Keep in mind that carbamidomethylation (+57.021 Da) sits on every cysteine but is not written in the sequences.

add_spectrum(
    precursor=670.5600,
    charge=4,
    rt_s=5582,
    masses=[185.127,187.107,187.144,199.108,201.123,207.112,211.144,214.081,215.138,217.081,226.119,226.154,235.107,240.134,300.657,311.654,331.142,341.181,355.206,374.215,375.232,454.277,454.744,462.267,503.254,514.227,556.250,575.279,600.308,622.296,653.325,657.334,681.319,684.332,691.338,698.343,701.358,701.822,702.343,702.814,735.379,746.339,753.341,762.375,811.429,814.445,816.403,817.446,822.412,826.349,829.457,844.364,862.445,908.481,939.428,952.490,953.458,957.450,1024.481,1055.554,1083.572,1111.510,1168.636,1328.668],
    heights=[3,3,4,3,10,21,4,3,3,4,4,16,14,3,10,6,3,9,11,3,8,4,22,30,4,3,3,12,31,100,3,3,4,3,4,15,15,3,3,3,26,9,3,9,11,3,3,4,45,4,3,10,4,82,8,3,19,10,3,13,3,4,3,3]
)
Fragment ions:
ion	m/z
y5+	622.296
y7+	822.412
y4+	462.267
y6+	735.379
a2+	207.112
y8+	953.458
PK internal	226.154
b2+	235.107
b5+	575.279
SI internal	201.123
PKD internal	341.181
y3+	375.232
y5++	311.654
y10+	1111.510
y9+	1024.481
Rank 1: FSPKDPDDDKFFQSAMSICSSLR at M+1, moderate, 80%; FSPKDPDDDKFFQ[+0.9840]SAMSICSSLR, very low, 10%
Protein's organism: Homo sapiens
Measured neutral mass: 2678.211 Da (M+1 peak)

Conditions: The sample was prepared from Homo sapiens. Conditions of this sample: material: cultured cells; fraction: HILIC fraction 14. The peptides result from digestion with trypsin. The technique used to fragment the peptides was HCD.